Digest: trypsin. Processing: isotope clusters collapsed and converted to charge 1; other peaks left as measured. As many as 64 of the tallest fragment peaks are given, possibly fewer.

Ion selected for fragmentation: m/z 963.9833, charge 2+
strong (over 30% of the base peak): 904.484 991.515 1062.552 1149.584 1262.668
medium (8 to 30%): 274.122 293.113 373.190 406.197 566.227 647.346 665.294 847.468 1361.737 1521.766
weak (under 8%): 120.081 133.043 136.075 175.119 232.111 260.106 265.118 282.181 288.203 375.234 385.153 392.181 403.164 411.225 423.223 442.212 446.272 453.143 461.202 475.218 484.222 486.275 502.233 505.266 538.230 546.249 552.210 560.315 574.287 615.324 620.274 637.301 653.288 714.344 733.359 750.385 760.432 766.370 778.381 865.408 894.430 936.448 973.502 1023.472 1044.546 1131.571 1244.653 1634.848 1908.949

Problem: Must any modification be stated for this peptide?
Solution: Yes, as follows: carbamidomethylation on C4.

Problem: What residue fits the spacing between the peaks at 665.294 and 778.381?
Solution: Difference 113.087, in line with leucine or isoleucine (L/I) (residue mass 113.084).

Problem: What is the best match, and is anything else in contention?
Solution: YELC(+57.02)VLSASGSISNASLR, 99%

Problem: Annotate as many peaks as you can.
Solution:
| m/z | ion |
|---|---|
| 175.119 | y1 |
| 288.203 | y2 |
| 375.234 | y3 |
| 446.272 | y4 |
| 560.315 | y5 |
| 647.346 | y6 |
| 760.432 | y7 |
| 847.468 | y8 |
| 904.484 | y9 |
| 991.515 | y10 |
| 1062.552 | y11 |
| 1149.584 | y12 |
| 1262.668 | y13 |
| 1361.737 | y14 |
| 1521.766 | y15 |
| 1634.848 | y16 |
| 293.113 | b2 |
| 406.197 | b3 |
| 566.227 | b4 |
| 665.294 | b5 |
| 778.381 | b6 |
| 865.408 | b7 |
| 936.448 | b8 |
| 1023.472 | b9 |
| 973.502 | y10-H2O |
| 1044.546 | y11-H2O |
| 1131.571 | y12-H2O |
| 1244.653 | y13-H2O |
| 265.118 | a2 |
| 538.230 | a4 |
| 637.301 | a5 |
| 750.385 | a6 |
| 232.111 | int. C(+57.02)V-CO |
| 260.106 | int. C(+57.02)V |
| 274.122 | int. LC(+57.02) |
| 373.190 | int. LC(+57.02)V |
| 385.153 | int. ELC(+57.02)-H2O |
| 403.164 | int. ELC(+57.02) |
| 486.275 | int. LC(+57.02)VL |
| 502.233 | int. ELC(+57.02)V |
| 133.043 | imm. C(cam) |
| 136.075 | imm. Y |

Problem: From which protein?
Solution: AT-hook motif nuclear-localized protein (LOC104215176, A0A1U7VLL0, Nicotiana sylvestris), residues 162 to 179; it is shared, with other genes numbering 1.

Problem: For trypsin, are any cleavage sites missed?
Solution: No, none.

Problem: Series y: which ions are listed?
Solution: y1, y2, y3, y4, y5, y6, y7, y8, y9, y10, y11, y12, y13, y14, y15 and y16.